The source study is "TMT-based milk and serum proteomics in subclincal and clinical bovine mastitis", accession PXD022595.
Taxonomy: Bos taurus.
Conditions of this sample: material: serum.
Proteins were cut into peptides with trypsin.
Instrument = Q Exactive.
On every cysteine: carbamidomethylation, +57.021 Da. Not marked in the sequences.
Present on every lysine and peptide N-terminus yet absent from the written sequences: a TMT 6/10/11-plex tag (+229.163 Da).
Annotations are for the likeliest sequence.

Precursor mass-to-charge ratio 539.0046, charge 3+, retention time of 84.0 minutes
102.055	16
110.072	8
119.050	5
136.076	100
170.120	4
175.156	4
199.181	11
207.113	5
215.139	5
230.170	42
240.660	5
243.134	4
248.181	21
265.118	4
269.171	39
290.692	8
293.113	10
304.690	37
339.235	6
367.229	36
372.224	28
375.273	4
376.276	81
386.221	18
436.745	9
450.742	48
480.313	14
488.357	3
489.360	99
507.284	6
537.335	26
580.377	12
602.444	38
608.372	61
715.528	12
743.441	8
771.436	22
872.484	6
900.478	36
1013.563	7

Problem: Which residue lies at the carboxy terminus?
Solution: Lysine, K.

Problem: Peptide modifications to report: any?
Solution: No modification to report.

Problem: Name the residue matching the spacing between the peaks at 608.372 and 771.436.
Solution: It works out to 163.064, which fits tyrosine (Y) (residue mass 163.063).

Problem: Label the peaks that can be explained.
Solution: 376.276 y1 +K, 489.360 y2 +L, 602.444 y3 +L, 715.528 y4 +L, 367.229 b1 +H, 480.313 b2 +L, 240.660 b2²⁺, 537.335 b3 +G, 269.171 b3²⁺, 608.372 b4 +A, 304.690 b4²⁺, 771.436 b5 +Y, 386.221 b5²⁺, 900.478 b6 +E, 450.742 b6²⁺, 1013.563 b7 +L, 507.284 b7²⁺, 339.235 a1, 580.377 a4, 743.441 a5, 872.484 a6, 215.139 internal EL-CO, 243.134 internal EL, 265.118 internal YE-CO, 293.113 internal YE, 102.055 imm(E), 110.072 imm(H), 136.076 imm(Y), 230.170 intact tag

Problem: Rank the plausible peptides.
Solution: HLGAYELLLK - 0.99

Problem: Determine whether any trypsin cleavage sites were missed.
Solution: None.

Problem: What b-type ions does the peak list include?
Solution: b1, b2, b3, b4, b5, b6 and b7.